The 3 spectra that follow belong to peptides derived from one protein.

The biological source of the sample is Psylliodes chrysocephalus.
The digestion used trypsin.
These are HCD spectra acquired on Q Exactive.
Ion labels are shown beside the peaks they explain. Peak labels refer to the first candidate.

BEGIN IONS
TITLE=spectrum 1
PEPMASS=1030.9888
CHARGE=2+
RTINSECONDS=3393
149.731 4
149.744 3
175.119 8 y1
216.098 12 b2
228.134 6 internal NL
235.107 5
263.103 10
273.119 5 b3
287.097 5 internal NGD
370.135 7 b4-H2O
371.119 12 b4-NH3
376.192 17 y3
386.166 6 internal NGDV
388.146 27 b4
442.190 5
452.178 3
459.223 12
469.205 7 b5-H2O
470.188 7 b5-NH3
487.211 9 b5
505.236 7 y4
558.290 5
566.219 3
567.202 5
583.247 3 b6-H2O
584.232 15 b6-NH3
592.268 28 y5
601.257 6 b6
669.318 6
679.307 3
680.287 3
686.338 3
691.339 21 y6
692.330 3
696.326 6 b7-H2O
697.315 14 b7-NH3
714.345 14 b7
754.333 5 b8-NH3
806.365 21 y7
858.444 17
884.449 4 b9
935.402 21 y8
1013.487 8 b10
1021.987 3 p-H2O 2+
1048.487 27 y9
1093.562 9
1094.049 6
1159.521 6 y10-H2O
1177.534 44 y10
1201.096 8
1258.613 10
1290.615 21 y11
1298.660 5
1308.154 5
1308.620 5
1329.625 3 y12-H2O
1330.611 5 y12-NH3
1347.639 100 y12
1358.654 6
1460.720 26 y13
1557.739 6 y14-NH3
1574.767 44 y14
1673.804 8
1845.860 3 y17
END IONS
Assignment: TNGDVNLGLELEDVSESNR (99%)

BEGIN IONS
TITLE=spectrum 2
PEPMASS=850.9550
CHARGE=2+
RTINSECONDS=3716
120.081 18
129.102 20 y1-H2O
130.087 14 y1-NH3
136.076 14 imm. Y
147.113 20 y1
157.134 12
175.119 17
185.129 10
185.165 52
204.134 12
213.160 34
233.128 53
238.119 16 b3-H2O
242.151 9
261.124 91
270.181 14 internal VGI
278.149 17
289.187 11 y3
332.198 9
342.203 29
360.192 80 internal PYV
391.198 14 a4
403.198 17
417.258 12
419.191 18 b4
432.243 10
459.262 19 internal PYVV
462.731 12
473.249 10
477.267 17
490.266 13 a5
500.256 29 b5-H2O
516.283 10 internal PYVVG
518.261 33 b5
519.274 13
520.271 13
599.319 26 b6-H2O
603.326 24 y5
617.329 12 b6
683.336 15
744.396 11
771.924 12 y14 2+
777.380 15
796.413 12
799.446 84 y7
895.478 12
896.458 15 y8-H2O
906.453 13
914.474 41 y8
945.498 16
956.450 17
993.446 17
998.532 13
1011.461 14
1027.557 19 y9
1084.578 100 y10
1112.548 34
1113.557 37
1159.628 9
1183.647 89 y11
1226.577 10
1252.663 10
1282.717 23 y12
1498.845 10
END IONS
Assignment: GTPYVVGIDPVWQAAK (99%)

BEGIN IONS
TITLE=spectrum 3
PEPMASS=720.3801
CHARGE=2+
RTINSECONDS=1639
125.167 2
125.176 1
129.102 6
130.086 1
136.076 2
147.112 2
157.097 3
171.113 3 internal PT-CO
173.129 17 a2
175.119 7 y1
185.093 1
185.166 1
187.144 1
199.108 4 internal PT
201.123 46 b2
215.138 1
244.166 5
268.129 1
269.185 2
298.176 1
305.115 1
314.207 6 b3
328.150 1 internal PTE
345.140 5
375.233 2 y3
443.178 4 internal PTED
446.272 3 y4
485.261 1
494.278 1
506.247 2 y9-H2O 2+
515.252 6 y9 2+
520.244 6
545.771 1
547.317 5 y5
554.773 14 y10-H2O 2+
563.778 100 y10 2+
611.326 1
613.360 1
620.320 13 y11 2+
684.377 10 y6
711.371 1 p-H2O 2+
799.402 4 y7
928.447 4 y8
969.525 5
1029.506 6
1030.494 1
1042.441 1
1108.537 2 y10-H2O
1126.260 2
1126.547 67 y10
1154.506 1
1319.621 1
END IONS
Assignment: SLIPTEDHTASIR (99%)

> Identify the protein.
V-type proton ATPase subunit a (PSYICH_LOCUS10200, A0A9P0GHN4).

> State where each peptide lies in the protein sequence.
SLIPTEDHTASIR (155-167), GTPYVVGIDPVWQAAK (507-522), TNGDVNLGLELEDVSESNR (692-710).

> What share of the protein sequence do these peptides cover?
Residues covered: 48; residues in the protein: 857; coverage: 6%.